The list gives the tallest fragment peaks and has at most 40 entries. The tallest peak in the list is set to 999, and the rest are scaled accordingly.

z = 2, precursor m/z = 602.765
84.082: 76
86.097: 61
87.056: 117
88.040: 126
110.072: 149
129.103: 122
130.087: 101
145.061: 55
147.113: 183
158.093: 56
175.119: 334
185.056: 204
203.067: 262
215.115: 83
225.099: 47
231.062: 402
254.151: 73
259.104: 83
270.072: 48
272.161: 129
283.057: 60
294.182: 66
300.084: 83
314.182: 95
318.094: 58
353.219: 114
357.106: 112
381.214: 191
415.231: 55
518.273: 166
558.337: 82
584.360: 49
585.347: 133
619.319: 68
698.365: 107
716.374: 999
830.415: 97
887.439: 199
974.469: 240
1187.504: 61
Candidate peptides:
1. DDSGNPTHSFK, probability 0.99
Modified residues: none; Chemical formula: C50H73N15O20; Cleavages seen: 9 of 10; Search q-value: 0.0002; Measured neutral mass: 1203.515 Da
Matched peaks:
mz,ion
84.082,immonium K-17
87.056,immonium N
88.040,a1
110.072,immonium H
129.103,y1-18
130.087,y1-17
145.061,int(SG)
147.113,y1
203.067,a2
225.099,int(HS)
231.062,b2
259.104,int(SGN)
294.182,y2
300.084,b3-18
318.094,b3
357.106,b4-18
381.214,y3
518.273,y4
619.319,y5
698.365,y6-18
716.374,y6
830.415,y7
887.439,y8
974.469,y9

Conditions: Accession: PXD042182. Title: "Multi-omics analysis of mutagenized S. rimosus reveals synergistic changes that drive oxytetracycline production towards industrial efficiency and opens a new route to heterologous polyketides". The biological material was derived from Streptomyces rimosus subsp. rimosus. Recorded for this sample: material: cells. The enzyme used for digestion was trypsin. Acquisition was done on Q Exactive HF. Processing: isotope clusters collapsed and converted to charge 1; other peaks left as measured.